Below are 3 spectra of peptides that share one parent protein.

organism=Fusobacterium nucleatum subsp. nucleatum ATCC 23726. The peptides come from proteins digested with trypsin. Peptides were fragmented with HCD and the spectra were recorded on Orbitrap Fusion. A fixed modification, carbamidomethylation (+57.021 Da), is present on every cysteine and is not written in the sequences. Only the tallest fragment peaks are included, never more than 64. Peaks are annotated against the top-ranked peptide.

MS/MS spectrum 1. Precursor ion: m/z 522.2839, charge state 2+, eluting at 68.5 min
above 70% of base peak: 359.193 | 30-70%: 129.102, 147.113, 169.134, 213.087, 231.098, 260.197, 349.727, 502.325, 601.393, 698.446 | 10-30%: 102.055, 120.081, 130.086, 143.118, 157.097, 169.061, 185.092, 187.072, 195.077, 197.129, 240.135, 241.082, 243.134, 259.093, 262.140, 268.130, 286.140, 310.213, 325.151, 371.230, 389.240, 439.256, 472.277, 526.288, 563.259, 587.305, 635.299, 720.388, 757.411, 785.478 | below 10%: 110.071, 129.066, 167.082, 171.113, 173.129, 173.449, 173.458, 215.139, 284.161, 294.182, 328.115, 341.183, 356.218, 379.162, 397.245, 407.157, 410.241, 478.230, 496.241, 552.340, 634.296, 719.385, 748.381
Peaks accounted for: [(147.113, "y_1"), (502.325, "y_4"), (129.102, "y_1-H2O"), (260.197, "y_2"), (698.446, "y_6"), (349.727, "y_6++"), (231.098, "a_2"), (601.393, "y_5"), (241.082, "b_2-H2O"), (439.256, "internal PVLE"), (785.478, "y_7"), (371.230, "y_3-H2O"), (130.086, "y_1-NH3"), (102.055, "a_1"), (389.240, "y_3"), (259.093, "b_2"), (310.213, "internal PVL"), (284.161, "internal SPV"), (328.115, "b_3-H2O"), (397.245, "internal SPVL"), (356.218, "internal LEL"), (552.340, "internal PVLEL")]
Best candidate: EESPVLELK
Probability correct: 99%
Alternatives: none found

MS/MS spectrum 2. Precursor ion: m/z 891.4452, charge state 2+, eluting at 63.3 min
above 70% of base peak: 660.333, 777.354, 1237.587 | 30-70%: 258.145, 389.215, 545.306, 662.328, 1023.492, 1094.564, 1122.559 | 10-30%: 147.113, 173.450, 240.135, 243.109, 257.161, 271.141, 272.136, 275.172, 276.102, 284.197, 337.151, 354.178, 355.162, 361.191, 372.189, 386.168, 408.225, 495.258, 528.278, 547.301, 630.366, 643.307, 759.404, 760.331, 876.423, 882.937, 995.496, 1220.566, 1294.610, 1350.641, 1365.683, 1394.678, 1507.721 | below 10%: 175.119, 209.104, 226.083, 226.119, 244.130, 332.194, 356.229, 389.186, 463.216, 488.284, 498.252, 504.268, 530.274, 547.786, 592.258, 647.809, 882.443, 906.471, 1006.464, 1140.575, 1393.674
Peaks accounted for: [(777.354, "b_6"), (660.333, "y_6"), (1237.587, "b_10"), (545.306, "y_5"), (1094.564, "a_9"), (1122.559, "b_9"), (662.328, "b_5"), (389.215, "y_3"), (258.145, "y_2-NH3"), (1023.492, "b_8"), (372.189, "y_3-NH3"), (1365.683, "a_12"), (257.161, "y_2-H2O"), (876.423, "b_7"), (243.109, "internal NQ"), (995.496, "a_8"), (882.937, "parent-NH3++"), (759.404, "y_7"), (275.172, "y_2"), (147.113, "y_1"), (272.136, "b_2"), (547.301, "b_4"), (1294.610, "b_11"), (643.307, "y_6-NH3"), (760.331, "b_6-NH3"), (1507.721, "b_13"), (1220.566, "b_10-NH3"), (1394.678, "b_12 isotope"), (528.278, "y_5-NH3"), (386.168, "internal N[Deamidated]GVN"), (271.141, "internal GVN"), (530.274, "b_4-NH3"), (1393.674, "b_12"), (906.471, "y_8"), (488.284, "y_4"), (244.130, "internal KD"), (1006.464, "b_8-NH3"), (647.809, "b_11++"), (882.443, "parent-H2O++")]
Best candidate: RDFKDDVFVN[Deamidated]GVNQK
Probability correct: 99%
Alternatives: none found

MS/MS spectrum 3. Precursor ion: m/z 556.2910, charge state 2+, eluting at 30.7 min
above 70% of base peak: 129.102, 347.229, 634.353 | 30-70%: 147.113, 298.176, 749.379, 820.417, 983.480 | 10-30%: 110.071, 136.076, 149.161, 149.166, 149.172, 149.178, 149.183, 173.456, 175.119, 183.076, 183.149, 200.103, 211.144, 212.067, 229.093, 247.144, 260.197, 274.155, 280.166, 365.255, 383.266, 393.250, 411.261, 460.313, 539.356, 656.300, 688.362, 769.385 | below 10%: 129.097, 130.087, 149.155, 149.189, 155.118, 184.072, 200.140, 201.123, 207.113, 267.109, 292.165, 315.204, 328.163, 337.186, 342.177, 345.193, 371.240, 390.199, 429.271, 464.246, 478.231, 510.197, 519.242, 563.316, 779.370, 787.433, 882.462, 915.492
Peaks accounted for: [(634.353, "y_6"), (820.417, "y_8"), (749.379, "b_7"), (983.480, "y_9"), (175.119, "y_1"), (136.076, "imm. Y"), (274.155, "b_2-H2O"), (563.316, "y_5"), (478.231, "b_4"), (464.246, "y_4"), (292.165, "b_2"), (345.193, "b_3-H2O")]
Best candidate: KYAN[Deamidated]AVTSTR
Probability correct: 99%
Alternatives: none found

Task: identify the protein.
TonB-dependent receptor plug domain protein (HMPREF0397_0113, D5RA78).

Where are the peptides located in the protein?
EESPVLELK (21-29), RDFKDDVFVNGVNQK (337-351), KYANAVTSTR (621-630).

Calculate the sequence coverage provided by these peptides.
The protein has 657 residues and they cover 34 of them (5%).